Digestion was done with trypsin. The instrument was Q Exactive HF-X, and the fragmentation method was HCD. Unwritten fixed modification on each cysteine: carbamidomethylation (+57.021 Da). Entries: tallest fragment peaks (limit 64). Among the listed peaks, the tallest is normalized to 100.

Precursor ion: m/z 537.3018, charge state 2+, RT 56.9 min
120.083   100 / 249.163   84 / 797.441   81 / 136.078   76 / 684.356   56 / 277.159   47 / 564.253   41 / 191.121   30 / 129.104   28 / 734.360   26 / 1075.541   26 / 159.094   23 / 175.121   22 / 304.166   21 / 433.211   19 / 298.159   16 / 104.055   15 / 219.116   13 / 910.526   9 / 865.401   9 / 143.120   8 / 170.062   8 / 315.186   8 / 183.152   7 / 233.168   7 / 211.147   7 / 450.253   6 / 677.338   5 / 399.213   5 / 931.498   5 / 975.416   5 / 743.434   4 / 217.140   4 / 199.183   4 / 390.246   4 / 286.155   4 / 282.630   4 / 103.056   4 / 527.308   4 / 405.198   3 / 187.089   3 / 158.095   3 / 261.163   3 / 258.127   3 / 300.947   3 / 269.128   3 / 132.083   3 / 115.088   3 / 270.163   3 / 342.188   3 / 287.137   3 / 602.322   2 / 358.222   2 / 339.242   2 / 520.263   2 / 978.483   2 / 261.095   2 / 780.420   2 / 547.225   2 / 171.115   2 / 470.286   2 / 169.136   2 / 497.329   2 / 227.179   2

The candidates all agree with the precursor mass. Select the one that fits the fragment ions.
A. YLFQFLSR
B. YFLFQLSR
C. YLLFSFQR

C
Matches (b and y ions) = 5 for A, 2 for B and 7 for C.

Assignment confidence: very strong, 99%
Matched peaks: 120.083: imm F, 136.078: imm Y, 158.095: y1-NH3, 175.121: y1, 199.183: int LL-CO, 227.179: int LL, 233.168: int LF-CO, 249.163: a2, 261.163: int LF, 277.159: b2, 286.155: y2-NH3, 390.246: b3, 450.253: y3, 520.263: y4-NH3, 684.356: y5, 780.420: y6-NH3, 797.441: y6, 910.526: y7
Likely also present: FAWKPLMGIMEER, 3+, precursor 536.62. Ions: 219.116: b2, 304.166: y2, 405.198: b3, 433.211: y3, 564.253: y4, 677.338: y5, 734.360: y6, 743.434: b6, 865.401: y7, 931.498: b8, 978.483: y8, 1075.541: y9